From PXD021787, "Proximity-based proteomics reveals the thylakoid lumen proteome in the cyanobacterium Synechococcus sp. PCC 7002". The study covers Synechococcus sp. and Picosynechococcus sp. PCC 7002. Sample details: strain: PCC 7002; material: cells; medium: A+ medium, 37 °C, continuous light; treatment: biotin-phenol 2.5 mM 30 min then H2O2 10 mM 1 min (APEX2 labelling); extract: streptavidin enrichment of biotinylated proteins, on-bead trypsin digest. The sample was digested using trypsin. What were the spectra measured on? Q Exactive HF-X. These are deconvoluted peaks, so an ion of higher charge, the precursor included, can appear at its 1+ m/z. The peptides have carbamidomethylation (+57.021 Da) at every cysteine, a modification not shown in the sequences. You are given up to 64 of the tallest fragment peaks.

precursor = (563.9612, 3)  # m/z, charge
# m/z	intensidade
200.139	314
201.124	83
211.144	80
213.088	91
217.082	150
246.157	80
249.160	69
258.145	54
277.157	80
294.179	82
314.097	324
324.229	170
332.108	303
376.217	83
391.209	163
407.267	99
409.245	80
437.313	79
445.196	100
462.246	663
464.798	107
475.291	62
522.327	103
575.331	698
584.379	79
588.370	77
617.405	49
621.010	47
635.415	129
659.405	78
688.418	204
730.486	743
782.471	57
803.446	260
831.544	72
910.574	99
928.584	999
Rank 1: YLEENPDVAAIVTQK [0.90]
Mods: none
Formula: C75H120N18O26
Monoisotopic mass: 1688.8621 Da
Precursor error: -0.2 ppm
Matched intensity: 7%
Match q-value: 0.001
Precursor neutral mass: 1688.862 Da
Stretches of unproven order: Y1-L2, E3-A9, T13-K15
Fragment annotation:
376.22  y3 +TQK
475.29  y4 +V
588.37  y5 +I
659.41  y6 +A
277.16  b2 +YL
258.15  y2-17
249.16  a2